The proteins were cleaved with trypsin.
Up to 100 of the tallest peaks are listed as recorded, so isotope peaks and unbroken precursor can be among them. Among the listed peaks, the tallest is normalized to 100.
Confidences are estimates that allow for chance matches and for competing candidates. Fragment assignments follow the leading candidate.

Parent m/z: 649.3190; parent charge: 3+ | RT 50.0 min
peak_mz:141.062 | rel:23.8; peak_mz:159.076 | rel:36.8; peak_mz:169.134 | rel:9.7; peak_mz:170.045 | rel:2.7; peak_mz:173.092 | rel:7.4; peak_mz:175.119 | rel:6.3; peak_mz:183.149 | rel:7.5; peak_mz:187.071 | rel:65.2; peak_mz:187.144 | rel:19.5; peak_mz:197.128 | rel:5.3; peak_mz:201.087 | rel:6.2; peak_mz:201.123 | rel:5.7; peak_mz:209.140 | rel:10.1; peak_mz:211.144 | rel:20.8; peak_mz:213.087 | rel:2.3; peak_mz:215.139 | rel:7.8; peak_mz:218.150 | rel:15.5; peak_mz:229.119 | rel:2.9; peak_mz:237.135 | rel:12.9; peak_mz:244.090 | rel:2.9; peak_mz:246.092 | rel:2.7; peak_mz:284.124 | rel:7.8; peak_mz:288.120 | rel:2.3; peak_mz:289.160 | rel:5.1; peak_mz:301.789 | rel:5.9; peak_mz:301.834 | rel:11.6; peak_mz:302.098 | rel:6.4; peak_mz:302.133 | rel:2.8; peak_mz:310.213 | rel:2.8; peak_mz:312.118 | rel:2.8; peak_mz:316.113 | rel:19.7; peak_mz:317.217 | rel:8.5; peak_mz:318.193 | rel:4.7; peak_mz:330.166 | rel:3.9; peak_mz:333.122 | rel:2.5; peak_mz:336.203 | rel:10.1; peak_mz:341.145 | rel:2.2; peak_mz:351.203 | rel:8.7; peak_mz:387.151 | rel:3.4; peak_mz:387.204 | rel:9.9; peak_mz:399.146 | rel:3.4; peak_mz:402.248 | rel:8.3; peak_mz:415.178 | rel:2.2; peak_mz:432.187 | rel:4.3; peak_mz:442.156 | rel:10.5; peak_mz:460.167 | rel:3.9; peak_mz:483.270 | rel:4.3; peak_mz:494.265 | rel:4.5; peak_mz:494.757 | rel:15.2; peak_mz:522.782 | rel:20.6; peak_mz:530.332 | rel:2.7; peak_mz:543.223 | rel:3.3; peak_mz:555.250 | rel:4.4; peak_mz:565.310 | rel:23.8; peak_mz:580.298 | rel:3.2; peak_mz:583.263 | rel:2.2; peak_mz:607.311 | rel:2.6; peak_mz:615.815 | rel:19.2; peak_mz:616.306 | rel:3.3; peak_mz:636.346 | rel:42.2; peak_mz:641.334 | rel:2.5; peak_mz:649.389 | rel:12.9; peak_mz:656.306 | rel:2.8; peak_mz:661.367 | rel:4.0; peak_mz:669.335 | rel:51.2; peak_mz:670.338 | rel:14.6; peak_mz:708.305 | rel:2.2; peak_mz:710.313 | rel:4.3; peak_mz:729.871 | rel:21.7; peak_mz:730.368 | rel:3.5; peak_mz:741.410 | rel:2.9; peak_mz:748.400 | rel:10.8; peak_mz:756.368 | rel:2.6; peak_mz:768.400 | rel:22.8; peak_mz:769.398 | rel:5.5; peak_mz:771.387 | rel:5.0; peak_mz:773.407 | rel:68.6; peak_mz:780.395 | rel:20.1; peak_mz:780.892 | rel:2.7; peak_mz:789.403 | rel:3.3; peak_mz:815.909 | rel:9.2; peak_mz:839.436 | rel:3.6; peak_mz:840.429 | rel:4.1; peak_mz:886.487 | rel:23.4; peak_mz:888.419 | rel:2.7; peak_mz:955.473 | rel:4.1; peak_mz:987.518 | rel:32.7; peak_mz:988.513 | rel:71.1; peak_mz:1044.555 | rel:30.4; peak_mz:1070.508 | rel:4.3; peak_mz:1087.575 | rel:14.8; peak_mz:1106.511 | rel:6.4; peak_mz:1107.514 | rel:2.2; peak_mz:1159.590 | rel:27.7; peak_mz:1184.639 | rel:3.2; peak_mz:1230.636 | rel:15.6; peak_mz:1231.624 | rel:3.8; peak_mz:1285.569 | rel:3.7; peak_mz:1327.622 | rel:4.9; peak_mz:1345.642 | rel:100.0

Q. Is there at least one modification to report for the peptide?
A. The answer is no.

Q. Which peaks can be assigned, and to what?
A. 175.12 [y(1)], 289.16 [y(2)], 402.25 [y(3)], 565.31 [y(4)], 636.35 [y(5)], 773.41 [y(6)], 387.20 [y(6)^2], 886.49 [y(7)], 987.52 [y(8)], 494.27 [y(8)^2], 1044.56 [y(9)], 522.78 [y(9)^2], 1159.59 [y(10)], 580.30 [y(10)^2], 1230.64 [y(11)], 615.82 [y(11)^2], 1345.64 [y(12)], 729.87 [y(13)^2], 780.40 [y(14)^2], 815.91 [y(15)^2], 187.07 [b(2)], 316.11 [b(3)], 387.15 [b(4)], 756.37 [y(6)-NH3], 607.31 [y(11)-NH3^2], 1327.62 [y(12)-H2O], 771.39 [y(14)-H2O^2], 583.26 [b(6)-H2O], 159.08 [a(2)], 288.12 [a(3)], 173.09 [internal AT], 187.14 [internal TI-CO], 197.13 [internal TI-H2O], 201.09 [internal EA], 201.12 [internal ID-CO], 215.14 [internal TI], 229.12 [internal ID], 244.09 [internal ADG], 284.12 [internal EAT-H2O], 302.10 [internal DAD], 302.13 [internal EAT], 330.17 [internal TID], 730.37 [y(13)^2 13C], 780.89 [y(14)^2 13C]

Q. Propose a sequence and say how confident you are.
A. GEEATIDADGTIHAYLNR
Certainty: good

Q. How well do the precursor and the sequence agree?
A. Taking 649.3132 as the calculated m/z, the error equals +9.0 ppm.

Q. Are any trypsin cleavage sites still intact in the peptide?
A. No.